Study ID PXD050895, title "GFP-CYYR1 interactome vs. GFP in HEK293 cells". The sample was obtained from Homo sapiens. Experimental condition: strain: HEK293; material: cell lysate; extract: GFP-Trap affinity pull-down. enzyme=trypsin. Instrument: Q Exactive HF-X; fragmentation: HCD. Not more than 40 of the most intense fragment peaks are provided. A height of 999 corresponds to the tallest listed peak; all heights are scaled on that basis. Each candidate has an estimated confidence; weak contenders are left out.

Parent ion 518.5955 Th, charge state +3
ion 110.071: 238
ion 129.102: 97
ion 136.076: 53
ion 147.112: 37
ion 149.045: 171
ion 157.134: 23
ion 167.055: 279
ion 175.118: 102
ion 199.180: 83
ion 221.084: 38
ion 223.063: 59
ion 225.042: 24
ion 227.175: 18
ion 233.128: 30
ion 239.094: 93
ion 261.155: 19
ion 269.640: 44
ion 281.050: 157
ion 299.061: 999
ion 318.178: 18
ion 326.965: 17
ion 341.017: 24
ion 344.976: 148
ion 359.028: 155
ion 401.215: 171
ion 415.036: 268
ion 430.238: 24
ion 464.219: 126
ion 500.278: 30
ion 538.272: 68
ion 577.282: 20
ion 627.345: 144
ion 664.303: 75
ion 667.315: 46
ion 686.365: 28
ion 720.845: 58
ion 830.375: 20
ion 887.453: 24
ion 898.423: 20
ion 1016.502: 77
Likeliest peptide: LIERDPYEHPER 99%
Modified residues: none
Formula: C68H104N20O22
Precursor mass error: +0.8 ppm
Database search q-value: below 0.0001
From protein: Tyrosine-protein phosphatase non-receptor type 23 (PTPN23, Q9H3S7)
Precursor neutral mass: 1552.765 Da
Residues the ladder does not order: E3-D5, P10-E11
Fragment matches: 110.071 -> immonium H | 136.076 -> immonium Y | 175.118 -> y1 | 199.180 -> a2 | 227.175 -> b2 | 269.640 -> y4++ | 401.215 -> y3 | 464.219 -> y7++ | 538.272 -> y4 | 577.282 -> b9++ | 627.345 -> b5 | 664.303 -> y10++ | 667.315 -> y5 | 720.845 -> y11++ | 830.375 -> y6 | 887.453 -> b7 | 1016.502 -> b8